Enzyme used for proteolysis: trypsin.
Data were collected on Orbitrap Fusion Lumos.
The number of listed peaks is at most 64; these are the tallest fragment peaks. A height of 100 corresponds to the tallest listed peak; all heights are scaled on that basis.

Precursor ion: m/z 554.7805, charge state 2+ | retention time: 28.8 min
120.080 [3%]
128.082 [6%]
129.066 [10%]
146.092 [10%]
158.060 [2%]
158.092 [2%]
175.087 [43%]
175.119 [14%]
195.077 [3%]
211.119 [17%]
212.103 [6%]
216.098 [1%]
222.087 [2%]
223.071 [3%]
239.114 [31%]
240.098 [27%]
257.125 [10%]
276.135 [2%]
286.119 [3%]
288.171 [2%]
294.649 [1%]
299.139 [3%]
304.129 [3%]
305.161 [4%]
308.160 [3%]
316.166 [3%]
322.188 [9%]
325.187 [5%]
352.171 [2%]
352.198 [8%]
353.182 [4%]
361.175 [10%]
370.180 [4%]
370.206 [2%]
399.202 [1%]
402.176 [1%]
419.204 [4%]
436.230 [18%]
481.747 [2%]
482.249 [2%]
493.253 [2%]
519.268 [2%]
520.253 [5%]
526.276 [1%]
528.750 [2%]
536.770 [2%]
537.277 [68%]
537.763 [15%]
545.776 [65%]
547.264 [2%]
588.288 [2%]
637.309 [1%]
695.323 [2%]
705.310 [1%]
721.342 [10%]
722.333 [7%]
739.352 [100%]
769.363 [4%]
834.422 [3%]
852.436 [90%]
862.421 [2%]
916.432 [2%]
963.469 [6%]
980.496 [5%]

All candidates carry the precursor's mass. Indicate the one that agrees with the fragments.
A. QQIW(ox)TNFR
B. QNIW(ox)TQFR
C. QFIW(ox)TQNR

A
How many b and y ions does each candidate match? 10 for A, 3 for B and 3 for C.

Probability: 0.90
Explained peaks:
| m/z | ion |
|---|---|
| 739.352 | y5 |
| 852.436 | y6 |
| 537.277 | y4 |
| 545.776 | p-18^2 |
| 239.114 | b2-18 |
| 240.098 | b2-17 |
| 436.230 | y3 |
| 175.119 | y1 |
| 257.125 | b2 |
| 361.175 | y5-18^2 |
| 721.342 | y5-18 |
| 322.188 | y2 |
| 352.198 | b3-18 |
| 963.469 | y7-17 |
| 980.496 | y7 |
| 520.253 | y4-17 |
| 370.180 | y5^2 |
| 305.161 | y2-17 |
| 419.204 | y3-17 |
| 769.363 | b6-18 |
| 353.182 | b3-17 |
| 120.080 | imm(F) |
| 834.422 | y6-18 |
| 304.129 | internal W(ox)T |
| 286.119 | internal W(ox)T-18 |
| 316.166 | internal IW(ox) |
| 519.268 | y4-18 |
| 158.092 | y1-17 |
| 482.249 | y7-18^2 M+1 |
| 916.432 | b7-18 |
| 288.171 | internal IW(ox)-28 |
| 370.206 | b3 |
| 481.747 | y7-18^2 |
| 276.135 | internal W(ox)T-28 |
| 216.098 | internal TN |